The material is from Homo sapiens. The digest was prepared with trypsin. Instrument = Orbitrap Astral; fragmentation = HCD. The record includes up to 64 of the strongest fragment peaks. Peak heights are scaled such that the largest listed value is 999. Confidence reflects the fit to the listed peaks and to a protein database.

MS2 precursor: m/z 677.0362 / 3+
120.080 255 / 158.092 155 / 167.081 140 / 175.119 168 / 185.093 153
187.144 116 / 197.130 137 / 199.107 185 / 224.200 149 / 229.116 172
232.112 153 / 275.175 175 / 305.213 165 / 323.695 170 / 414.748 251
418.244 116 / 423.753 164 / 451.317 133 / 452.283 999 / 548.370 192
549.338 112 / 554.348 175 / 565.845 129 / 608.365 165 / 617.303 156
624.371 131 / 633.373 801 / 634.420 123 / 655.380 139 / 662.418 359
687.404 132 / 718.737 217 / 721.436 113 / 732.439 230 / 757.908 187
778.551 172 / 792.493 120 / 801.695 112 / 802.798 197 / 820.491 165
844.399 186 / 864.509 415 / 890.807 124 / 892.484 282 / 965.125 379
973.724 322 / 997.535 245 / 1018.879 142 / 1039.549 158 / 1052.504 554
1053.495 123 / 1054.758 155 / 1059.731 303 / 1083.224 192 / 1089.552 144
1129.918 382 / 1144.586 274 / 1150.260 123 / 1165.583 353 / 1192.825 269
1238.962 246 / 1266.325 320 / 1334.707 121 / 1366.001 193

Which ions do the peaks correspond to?
175.12 y1
633.37 y5
732.44 y6
892.48 y7
1052.50 y8
1165.58 y9
452.28 b1
549.34 b2
662.42 b3
864.51 b5
158.09 y1-NH3
418.24 y3-NH3
634.42 a3
120.08 F immonium
305.21 cleaved tag

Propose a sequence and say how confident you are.
[TMTpro]-FPITTLC[Carbamidomethyl]C[Carbamidomethyl]VPTIFR (0.99)